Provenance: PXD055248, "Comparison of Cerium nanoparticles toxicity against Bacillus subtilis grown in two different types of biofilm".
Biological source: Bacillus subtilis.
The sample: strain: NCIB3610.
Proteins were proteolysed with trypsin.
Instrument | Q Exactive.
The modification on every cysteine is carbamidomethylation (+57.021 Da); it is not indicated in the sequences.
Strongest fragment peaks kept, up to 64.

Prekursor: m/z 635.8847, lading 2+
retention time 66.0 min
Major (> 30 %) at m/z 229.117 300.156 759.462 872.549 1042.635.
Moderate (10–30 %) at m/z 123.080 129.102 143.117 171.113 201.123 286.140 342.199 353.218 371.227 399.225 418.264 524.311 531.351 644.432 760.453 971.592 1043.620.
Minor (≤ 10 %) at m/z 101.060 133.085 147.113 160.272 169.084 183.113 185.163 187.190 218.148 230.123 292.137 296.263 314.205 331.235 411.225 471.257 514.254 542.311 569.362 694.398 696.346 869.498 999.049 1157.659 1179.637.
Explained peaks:
- 147.113: y1
- 218.148: y2
- 331.235: y3
- 418.264: y4
- 531.351: y5
- 644.432: y6
- 759.462: y7
- 872.549: y8
- 1042.635: y10
- 1157.659: y11
- 229.117: b2
- 300.156: b3
- 399.225: b4
- 129.102: y1-H2O
- 314.205: y3-NH3
- 371.227: y7-H2O++
- 201.123: a2
- 143.117: internal AV-CO
- 171.113: internal AV
- 286.140: internal DAV
Candidates, best first:
  LDAVLDILSIAK (50%)
  LDAVLDIISIAK (50%)
The I/L forms fit the peaks equally well.
Neutral mass: 1269.755 Da